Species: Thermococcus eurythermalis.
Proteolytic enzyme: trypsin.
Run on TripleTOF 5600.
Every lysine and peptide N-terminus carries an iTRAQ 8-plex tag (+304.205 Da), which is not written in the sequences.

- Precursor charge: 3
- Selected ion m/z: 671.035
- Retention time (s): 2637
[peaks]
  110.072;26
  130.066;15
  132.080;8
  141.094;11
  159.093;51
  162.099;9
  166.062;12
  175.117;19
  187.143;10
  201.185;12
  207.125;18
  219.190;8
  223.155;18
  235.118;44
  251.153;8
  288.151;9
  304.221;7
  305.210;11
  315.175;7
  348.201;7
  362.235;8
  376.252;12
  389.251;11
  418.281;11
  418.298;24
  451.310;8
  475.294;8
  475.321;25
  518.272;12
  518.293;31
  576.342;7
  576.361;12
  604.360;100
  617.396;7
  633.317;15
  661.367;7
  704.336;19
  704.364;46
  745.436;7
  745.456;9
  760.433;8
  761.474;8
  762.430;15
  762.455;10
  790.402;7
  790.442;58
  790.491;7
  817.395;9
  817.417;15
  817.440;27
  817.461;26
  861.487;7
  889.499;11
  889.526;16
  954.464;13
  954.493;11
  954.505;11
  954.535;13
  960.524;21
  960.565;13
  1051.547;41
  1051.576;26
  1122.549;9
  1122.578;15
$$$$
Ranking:
  LGEWVAPHIADETLR, 99%
Modified residues: only the fixed ones; Elemental formula: C84[13C]7H143N24[15N]O26; Theoretical neutral mass: 2010.0841 Da; Backbone bonds with an ion: 13 of 14; Source protein: Ferrous iron transport protein B (TEU_08880, A0A097QVD5); Residues: 324-338; Species: Thermococcus eurythermalis; Measured neutral mass: 2010.083 Da
Peak identities: 604.360 is b3+; 790.442 is b4+; 159.093 is immonium W; 704.364 is y6+; 235.118 is int(PH); 1051.547 is y9+; 518.293 is y4+; 817.440 is y7+; 110.072 is immonium H; 475.321 is b2+; 418.298 is b1+; 175.117 is y1+; 223.155 is int(HI-CO); 207.125 is int(PH-CO); 633.317 is y5+; 1122.578 is y10+; 960.565 is b6+; 576.361 is a3+; 889.499 is b5+; 389.251 is y3+; 954.505 is y8+; 305.210 is cleaved tag; 762.455 is a4+; 251.153 is int(HI); 348.201 is int(PHI)